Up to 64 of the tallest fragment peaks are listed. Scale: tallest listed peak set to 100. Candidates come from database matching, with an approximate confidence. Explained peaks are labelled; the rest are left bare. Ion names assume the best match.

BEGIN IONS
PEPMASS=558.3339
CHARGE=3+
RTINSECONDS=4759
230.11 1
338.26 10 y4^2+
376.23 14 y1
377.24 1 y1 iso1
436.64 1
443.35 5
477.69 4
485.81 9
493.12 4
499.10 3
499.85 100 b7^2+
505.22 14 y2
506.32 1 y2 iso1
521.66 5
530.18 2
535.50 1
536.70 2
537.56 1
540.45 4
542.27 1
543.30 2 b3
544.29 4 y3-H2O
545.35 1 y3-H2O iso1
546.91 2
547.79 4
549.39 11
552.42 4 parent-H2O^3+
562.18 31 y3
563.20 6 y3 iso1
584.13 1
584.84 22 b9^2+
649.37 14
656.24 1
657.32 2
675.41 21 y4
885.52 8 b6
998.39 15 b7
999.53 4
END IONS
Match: (tmt)-ELAIDNIIGEK(tmt)
Chance of being right: 99%
PTMs: a TMT 6/10/11-plex tag on the N-terminus and a TMT 6/10/11-plex tag on K11; Formula: C69[13C]8H131N15[15N]2O23; Calculated mass: 1671.9813 Da; Matched intensity: 76%; Cleavages seen: 6 of 10; Source protein: Protein Aster-B (Gramd1b, Q80TI0); Position in protein: 318-328; Species: Mus musculus; Neutral mass: 1671.980 Da; Order not shown by the fragments: E1-A3, I4-N6

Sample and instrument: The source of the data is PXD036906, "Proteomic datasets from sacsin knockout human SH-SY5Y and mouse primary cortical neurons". The sample under study is from Mus musculus. The proteins had been digested by trypsin. The method of fragmentation was CID. Fragment m/z values are accurate only to about 0.5.